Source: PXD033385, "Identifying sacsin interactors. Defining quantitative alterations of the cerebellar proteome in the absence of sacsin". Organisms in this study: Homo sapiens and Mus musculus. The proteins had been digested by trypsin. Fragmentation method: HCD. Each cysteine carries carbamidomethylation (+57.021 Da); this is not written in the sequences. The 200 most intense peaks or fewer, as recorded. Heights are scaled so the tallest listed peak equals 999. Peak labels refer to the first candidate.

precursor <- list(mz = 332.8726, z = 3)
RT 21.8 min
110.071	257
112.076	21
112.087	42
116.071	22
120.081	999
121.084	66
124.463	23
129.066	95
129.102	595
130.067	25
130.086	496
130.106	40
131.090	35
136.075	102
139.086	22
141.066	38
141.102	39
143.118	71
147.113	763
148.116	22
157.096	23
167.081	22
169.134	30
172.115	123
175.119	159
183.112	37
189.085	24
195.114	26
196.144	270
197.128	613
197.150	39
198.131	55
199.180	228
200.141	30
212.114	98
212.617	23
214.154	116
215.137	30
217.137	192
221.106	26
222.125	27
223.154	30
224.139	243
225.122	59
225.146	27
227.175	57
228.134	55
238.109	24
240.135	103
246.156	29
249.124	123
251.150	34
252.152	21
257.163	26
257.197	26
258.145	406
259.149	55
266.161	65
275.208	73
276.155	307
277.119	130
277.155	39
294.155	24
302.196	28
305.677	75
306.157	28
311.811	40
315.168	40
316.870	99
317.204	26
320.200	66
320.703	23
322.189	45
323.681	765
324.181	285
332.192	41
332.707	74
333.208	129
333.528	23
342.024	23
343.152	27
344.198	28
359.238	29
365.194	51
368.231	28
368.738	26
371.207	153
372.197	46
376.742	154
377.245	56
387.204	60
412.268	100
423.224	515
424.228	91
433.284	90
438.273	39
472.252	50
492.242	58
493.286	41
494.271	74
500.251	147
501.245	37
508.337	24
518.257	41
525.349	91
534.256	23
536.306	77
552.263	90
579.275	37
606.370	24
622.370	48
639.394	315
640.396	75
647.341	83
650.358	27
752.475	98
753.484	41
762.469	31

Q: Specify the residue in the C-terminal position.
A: K, that is, lysine.

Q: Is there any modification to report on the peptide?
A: No modifications to list.

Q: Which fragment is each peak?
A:
y1	147.113
y2	275.208
y3	412.268
y4	525.349
y5	639.394
y5(2+)	320.200
y6	752.475
y6(2+)	376.742
y7(2+)	433.284
b4	472.252
y1-H2O	129.102
y1-NH3	130.086
y2-H2O	257.197
y5-NH3	622.370
y6-NH3(2+)	368.231
a2	217.137
int. NLH	365.194
int. NLHK	493.286
imm(H)	110.071
y1-H2O iso1	130.106
y1-NH3 iso1	131.090
y1 iso1	148.116
y5(2+) iso1	320.703
y6(2+) iso1	377.245
y5 iso1	640.396
y6 iso1	753.484

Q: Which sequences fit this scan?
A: MLLNLHKK (prob. 0.99)

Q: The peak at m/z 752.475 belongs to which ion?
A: The peak at m/z 752.475 is y6: the last 6 residues (LNLHKK), charge 1+.

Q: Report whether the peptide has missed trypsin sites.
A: Missed after K7; count 1.

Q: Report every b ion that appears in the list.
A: b4.